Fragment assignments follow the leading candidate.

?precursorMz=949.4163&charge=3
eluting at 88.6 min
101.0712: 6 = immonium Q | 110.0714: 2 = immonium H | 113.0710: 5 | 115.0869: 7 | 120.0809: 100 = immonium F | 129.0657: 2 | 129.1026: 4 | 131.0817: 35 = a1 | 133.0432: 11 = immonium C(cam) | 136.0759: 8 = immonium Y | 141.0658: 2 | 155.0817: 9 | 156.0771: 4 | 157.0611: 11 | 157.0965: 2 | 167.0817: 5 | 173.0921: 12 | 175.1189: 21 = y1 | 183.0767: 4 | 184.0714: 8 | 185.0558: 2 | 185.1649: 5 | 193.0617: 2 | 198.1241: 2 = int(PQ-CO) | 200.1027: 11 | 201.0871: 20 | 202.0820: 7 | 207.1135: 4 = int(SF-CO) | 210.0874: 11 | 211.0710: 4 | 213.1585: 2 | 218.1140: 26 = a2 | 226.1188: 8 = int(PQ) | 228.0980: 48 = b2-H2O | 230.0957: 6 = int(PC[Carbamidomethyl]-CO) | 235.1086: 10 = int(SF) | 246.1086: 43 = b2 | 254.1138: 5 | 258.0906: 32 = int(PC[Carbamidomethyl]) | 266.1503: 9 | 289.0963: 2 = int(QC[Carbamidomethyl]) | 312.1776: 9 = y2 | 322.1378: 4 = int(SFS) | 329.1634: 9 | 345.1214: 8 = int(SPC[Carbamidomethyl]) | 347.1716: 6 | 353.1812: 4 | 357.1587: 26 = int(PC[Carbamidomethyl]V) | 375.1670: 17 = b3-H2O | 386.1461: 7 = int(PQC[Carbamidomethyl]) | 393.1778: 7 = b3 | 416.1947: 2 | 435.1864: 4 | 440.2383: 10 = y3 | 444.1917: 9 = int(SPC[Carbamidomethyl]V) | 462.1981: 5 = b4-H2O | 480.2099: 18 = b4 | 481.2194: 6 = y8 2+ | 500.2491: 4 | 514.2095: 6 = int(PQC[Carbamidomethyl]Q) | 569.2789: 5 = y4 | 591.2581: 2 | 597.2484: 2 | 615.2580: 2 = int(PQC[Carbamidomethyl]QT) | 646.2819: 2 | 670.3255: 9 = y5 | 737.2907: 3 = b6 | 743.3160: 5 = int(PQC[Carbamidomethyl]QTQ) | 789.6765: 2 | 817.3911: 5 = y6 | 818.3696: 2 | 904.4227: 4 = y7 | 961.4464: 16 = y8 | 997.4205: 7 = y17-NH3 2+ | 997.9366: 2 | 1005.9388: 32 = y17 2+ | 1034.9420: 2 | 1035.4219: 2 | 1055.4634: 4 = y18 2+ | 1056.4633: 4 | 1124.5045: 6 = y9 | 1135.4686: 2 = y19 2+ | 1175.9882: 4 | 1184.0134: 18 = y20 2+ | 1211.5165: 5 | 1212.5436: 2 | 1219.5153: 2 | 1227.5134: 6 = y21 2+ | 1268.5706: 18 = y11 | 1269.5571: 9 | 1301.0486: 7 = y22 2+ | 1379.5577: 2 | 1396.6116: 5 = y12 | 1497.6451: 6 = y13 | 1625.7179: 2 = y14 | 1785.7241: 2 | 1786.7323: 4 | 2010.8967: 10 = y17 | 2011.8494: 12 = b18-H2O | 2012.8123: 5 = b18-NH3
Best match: [Carbamidomethyl]-TSFSPC[Carbamidomethyl]VPQC[Carbamidomethyl]QTQGSYGSFTEQHR
Confidence: likely, 75%
Alternative assignments: something unlisted (unlikely, 25%)
Precursor neutral mass: 2845.227 Da

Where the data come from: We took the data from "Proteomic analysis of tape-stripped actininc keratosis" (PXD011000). Material from Homo sapiens was analysed. The proteins were cleaved with trypsin. How were the spectra acquired? On Q Exactive, using HCD.